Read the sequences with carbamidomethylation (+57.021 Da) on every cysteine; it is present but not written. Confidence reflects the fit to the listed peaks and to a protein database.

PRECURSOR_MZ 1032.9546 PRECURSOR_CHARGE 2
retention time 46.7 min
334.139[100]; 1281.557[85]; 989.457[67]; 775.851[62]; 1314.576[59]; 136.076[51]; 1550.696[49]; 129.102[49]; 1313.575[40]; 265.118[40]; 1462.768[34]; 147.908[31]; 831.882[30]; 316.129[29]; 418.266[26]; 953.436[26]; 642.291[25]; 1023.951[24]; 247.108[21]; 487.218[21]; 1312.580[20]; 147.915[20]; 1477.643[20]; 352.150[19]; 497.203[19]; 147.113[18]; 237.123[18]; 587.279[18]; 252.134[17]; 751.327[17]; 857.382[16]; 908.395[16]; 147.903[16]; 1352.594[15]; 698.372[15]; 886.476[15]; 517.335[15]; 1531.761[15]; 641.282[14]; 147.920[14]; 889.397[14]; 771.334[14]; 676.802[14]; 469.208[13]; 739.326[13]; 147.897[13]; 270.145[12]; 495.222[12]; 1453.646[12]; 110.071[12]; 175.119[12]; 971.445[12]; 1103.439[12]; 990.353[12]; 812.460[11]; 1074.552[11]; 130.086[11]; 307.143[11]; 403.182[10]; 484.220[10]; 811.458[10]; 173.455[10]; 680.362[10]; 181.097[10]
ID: YTSYPTAPEFHESFTCK
Probability: 0.98
Modified residues: only the fixed ones
Theoretical neutral mass: 2063.8935 Da
Bonds covered: 11 of 16
Stretches of unproven order: Y1-T2, P8-F10, S13-T15
Annotation: Imm-H = 110.07, y1-H2O = 129.10, y1-NH3 = 130.09, Imm-Y = 136.08, y1 = 147.11, a2 = 237.12, b2-H2O = 247.11, PTA-H2O internal = 252.13, b2 = 265.12, PTA internal = 270.15, y2 = 307.14, b3-H2O = 334.14, b3 = 352.15, b4-H2O = 497.20, y10^2+ = 641.28, y5 = 642.29, y11^2+ = 676.80, y6 = 771.33, y13^2+ = 775.85, y14^2+ = 857.38, y7 = 908.40, p-H2O^2+ = 1023.95, y10 = 1281.56, y11 = 1352.59, y12 = 1453.65, y13 = 1550.70

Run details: The study's record names Sulfurospirillum multivorans and Sulfurospirillum cavolei NBRC 109482. The sample: material: cells; extract: crude extract, short SDS gel cleanup. The protein sample was treated with trypsin for digestion. Setup: Orbitrap Fusion, HCD.